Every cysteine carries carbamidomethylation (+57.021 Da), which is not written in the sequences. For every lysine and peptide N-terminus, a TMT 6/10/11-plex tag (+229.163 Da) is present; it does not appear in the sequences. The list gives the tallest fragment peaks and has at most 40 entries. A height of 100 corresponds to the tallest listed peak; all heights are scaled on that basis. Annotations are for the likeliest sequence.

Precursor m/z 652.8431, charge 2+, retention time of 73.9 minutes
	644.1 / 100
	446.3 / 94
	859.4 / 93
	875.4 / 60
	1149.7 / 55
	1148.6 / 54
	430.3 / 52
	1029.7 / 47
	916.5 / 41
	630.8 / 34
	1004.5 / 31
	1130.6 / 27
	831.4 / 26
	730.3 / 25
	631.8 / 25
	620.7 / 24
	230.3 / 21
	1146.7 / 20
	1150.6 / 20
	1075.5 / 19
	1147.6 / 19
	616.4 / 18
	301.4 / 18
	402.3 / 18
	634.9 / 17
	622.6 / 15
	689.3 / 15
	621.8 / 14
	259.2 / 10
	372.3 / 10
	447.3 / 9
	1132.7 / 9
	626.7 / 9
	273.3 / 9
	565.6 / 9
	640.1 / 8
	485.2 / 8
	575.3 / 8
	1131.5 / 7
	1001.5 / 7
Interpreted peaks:
mz,ion
259.2,y2-NH3
273.3,a1
301.4,b1
372.3,y3-NH3
402.3,a2
430.3,b2
446.3,y4
447.3,y4 isotope
575.3,y5
616.4,b3
644.1,precursor-H2O²⁺
689.3,y6
730.3,b4
831.4,a5
859.4,b5
875.4,y7
916.5,b6
1001.5,a7
1004.5,y8
1029.7,b7
1130.6,b8
1131.5,b8 isotope
Putative IDs:
* AEWNEGLTR - 99%
Calculated monoisotopic mass: 1303.6724 Da
Error: -0.5 ppm
Backbone bonds with an ion: 8 of 8
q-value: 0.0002
Source protein: Defective in cullin neddylation protein (PAPYR_8593, A0ABQ8UFR0)
Location: 116-124
Protein's organism: Paratrimastix pyriformis

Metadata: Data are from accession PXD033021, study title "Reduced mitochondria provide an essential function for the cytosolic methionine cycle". The sample derives from Paratrimastix pyriformis. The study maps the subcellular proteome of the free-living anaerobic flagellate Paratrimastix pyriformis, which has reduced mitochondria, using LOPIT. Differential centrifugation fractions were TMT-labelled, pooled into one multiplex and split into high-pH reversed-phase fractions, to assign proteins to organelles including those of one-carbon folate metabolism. Conditions of this sample: material: cells; tmt channels: differential centrifugation subcellular fractions (LOPIT). The proteins underwent trypsin digestion. Spectra were recorded on Orbitrap Fusion using CID fragmentation. Low-resolution MS/MS; allow 0.5 m/z on fragment masses.